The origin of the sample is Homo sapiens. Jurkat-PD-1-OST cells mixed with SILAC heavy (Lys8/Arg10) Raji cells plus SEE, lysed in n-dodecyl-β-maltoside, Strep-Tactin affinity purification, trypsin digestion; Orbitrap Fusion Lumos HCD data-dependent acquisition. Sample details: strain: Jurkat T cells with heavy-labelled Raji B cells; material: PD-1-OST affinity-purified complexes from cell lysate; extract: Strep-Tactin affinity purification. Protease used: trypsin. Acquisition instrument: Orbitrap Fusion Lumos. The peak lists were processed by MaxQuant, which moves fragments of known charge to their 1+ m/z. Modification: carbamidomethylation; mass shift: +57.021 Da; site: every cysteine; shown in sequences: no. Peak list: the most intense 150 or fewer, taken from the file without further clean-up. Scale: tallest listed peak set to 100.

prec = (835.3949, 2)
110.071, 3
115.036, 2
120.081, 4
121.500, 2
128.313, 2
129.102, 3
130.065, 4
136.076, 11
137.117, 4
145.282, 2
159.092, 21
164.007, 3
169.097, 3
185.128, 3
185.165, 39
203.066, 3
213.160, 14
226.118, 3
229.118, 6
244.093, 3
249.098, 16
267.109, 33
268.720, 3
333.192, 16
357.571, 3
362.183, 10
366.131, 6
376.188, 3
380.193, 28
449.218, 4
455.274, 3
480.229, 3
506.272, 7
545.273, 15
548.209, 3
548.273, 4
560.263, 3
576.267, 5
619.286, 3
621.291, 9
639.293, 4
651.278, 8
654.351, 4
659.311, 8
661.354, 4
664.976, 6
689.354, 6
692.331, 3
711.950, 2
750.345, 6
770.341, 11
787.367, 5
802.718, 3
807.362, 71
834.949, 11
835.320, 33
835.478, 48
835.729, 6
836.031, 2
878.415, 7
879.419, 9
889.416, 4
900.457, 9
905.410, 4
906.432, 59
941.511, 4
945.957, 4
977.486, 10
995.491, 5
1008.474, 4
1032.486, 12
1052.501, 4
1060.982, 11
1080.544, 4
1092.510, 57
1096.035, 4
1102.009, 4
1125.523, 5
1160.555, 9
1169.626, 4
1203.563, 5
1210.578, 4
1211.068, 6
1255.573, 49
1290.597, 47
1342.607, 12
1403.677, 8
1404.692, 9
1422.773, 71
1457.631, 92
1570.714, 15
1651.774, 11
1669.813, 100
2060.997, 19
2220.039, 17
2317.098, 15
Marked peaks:
ion	m/z
y2 +WK	333.192
y4 +PD	545.273
y5 +N	659.311
y6 +Q	787.367
y7 +L	900.457
y10 +MQM	1290.597
y11 +I	1403.677
b2 +EH	267.109
b3 +I	380.193
b5 +MQ	639.293
b6 +M	770.341
b9 +LQN	1125.523
y1-H2O	129.102
b2-H2O	249.098
b3-H2O	362.183
H immonium	110.071
W immonium	159.092
y11 13C	1404.692
Peptide candidates: {"EHIMQMLQNPDWK": 0.99}
Formula: C73H112N20O21S2
Calculated mass: 1668.7752 Da
Mass error: +0.0 ppm
Share of listed intensity explained: 20%
Backbone bonds with an ion: 8 of 12
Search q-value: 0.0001
Organism: Homo sapiens
Stretches of unproven order: E1-H2, M4-Q5, P10-D11, W12-K13